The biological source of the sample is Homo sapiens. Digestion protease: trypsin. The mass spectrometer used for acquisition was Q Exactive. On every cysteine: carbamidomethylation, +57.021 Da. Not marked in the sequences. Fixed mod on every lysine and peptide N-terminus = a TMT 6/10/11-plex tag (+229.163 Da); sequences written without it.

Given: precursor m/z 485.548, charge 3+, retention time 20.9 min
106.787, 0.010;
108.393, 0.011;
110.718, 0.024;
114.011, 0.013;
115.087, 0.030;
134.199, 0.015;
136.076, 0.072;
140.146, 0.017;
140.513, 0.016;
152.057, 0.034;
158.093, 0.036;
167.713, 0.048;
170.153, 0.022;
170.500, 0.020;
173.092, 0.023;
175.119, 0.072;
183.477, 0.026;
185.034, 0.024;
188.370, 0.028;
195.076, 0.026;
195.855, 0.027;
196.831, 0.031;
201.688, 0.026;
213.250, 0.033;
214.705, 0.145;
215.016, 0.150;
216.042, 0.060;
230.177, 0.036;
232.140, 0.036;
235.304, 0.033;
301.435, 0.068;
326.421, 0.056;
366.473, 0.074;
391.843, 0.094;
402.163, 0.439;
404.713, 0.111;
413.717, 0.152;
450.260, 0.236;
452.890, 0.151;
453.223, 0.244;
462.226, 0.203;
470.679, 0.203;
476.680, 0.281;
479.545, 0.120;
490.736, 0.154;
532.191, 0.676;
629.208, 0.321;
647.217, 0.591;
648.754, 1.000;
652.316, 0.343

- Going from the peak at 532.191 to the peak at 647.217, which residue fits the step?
  Gap of 115.026 observed, consistent with residue mass 115.027 for aspartate (D).

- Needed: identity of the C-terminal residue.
  Arginine (R).

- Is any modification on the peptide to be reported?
  Yes, namely phosphorylation on Y8.

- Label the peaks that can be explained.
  {"175.119": "y1 +R", "232.140": "y2 +G", "532.191": "y4 +GY[Phospho]", "647.217": "y5 +D", "402.163": "y6²⁺ +R", "450.260": "b2 +GY", "652.316": "b4 +SD", "404.713": "b5²⁺ +R", "462.226": "b6²⁺ +D", "490.736": "b7²⁺ +G", "158.093": "y1-NH3", "629.208": "y5-H2O", "453.223": "b6-H2O²⁺", "452.890": "precursor-H3PO4³⁺", "479.545": "precursor-H2O³⁺", "136.076": "Imm-Y", "216.042": "Imm-Y(ph)"}

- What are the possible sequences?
  GYSDRDGY[Phospho]GR
Certainty: high, 99%
Competing matches: none close